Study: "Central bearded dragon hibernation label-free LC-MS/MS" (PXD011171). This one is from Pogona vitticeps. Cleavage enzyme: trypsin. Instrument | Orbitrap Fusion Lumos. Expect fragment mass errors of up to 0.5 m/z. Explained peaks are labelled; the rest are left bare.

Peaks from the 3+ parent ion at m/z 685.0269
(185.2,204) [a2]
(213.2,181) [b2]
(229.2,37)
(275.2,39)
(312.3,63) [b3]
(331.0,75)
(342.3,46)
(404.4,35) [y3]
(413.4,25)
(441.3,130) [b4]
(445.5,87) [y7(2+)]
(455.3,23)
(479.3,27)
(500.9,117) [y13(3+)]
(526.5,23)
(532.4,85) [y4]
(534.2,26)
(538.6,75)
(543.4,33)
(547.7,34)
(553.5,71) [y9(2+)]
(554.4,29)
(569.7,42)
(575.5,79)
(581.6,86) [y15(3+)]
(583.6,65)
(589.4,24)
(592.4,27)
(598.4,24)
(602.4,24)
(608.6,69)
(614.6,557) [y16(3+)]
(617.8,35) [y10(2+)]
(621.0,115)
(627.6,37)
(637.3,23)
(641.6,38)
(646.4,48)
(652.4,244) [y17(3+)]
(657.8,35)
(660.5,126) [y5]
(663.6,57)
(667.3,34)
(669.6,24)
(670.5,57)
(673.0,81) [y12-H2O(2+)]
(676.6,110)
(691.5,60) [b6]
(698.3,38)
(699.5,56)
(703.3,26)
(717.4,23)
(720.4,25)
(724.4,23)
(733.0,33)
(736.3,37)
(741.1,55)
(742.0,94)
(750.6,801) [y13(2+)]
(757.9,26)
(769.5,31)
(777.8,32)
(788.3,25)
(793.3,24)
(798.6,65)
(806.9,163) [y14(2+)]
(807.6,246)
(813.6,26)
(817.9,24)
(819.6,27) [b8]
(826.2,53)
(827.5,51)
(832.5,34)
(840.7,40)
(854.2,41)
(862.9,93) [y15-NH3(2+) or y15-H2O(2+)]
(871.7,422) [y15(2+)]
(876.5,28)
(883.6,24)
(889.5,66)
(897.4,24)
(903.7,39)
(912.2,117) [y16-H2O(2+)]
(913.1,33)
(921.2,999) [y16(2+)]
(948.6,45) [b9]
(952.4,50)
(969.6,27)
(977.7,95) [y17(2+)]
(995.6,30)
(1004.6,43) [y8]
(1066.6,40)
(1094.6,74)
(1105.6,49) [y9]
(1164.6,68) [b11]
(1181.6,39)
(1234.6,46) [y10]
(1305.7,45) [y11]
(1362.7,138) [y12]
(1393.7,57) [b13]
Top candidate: VIVEIHGAETDNDKKQTR
Confidence: high
Other possibilities: none
Formula: C86H145N27O31
Calculated monoisotopic mass: 2052.0600 Da
Share of listed intensity explained: 64%
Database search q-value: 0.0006
Source protein: Phosphoinositide phospholipase C (PLCD1, A0A6J0URU8)
Species: Pogona vitticeps
Measured neutral mass: 2052.059 Da
Order not fixed by the main ion series: N12-D13, Q16-R18